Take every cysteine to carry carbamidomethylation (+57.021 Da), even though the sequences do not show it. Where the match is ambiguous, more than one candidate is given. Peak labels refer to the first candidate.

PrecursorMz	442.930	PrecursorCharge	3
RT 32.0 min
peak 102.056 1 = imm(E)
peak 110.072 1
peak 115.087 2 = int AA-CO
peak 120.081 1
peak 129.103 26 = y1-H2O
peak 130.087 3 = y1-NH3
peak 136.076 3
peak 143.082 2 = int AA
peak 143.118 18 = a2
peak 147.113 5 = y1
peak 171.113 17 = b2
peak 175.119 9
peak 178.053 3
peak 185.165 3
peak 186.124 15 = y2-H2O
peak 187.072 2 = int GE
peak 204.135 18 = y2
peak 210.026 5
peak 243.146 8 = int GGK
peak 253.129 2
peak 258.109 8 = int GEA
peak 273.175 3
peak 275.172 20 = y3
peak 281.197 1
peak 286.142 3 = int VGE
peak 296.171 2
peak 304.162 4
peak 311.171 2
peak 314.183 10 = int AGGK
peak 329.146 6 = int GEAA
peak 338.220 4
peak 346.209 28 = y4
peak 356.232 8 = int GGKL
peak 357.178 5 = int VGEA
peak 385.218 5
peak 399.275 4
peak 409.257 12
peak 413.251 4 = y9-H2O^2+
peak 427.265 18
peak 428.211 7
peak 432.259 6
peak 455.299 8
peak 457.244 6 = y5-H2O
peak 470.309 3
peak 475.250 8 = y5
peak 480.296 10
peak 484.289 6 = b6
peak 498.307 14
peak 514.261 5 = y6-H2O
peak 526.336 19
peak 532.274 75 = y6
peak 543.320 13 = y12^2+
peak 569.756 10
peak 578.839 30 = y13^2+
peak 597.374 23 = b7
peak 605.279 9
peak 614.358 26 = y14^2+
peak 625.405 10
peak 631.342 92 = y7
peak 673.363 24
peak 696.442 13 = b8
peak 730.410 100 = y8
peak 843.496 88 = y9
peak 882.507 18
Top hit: VAAGGKLVVGEAAGK, very strong, 99%
Monoisotopic mass: 1325.7667 Da
Precursor neutral mass: 1325.768 Da

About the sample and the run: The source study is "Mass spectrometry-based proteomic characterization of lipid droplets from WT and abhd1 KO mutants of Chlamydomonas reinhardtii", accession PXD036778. Sample organism: Chlamydomonas reinhardtii. Recorded for this sample: material: isolated lipid droplets; treatment: nitrogen starvation; genotype: abhd1-1 knockout. Digestion enzyme: trypsin. Instrument of acquisition: Q Exactive HF.